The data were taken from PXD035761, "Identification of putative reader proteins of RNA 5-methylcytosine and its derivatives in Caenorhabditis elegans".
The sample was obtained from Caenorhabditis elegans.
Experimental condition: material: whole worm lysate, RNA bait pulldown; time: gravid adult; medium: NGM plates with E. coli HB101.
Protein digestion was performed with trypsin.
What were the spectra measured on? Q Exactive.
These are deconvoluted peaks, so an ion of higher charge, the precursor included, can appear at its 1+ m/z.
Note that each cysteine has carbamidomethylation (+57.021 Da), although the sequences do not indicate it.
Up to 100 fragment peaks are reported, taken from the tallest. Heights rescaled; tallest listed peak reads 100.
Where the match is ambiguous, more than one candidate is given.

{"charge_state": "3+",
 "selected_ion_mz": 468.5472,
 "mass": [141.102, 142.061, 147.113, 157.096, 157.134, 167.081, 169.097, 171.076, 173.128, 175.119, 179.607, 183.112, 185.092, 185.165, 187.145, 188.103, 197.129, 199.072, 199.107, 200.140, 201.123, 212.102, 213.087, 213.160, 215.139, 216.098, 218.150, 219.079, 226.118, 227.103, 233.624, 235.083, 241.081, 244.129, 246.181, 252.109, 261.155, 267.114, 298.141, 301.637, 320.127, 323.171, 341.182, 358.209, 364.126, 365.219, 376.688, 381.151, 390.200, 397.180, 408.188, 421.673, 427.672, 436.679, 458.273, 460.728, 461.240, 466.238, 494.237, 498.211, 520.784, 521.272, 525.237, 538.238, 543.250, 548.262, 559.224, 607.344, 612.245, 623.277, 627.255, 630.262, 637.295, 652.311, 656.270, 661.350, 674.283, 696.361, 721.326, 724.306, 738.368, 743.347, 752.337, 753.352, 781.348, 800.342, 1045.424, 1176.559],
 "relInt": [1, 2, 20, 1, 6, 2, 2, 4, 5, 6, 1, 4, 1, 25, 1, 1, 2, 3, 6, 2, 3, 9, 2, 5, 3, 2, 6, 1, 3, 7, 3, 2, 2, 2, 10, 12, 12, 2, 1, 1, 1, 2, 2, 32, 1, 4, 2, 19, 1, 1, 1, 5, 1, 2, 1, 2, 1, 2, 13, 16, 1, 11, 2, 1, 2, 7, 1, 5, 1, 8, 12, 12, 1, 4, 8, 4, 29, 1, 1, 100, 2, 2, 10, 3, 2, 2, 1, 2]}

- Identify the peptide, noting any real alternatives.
  NHEIEEMYPNK
Certainty: firm, 99%

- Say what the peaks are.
  y(1) at 147.113, y(3)^2 at 179.607, b(2)-NH3 at 235.083, y(2)-NH3 at 244.129, b(2) at 252.109, y(2) at 261.155, y(3)-NH3 at 341.182, y(3) at 358.209, b(3)-NH3 at 364.126, b(3) at 381.151, a(4) at 466.238, b(4) at 494.237, y(4) at 521.272, b(5) at 623.277, y(5) at 652.311, y(6) at 781.348

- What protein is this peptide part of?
  Cytosolic purine 5'-nucleotidase (ntfc-1, Q95X21), residues 111 to 121.

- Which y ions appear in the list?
  y1, y2, y3, y4, y5 and y6.

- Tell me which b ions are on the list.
  b2, b3, b4 and b5.

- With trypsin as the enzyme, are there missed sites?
  No, none.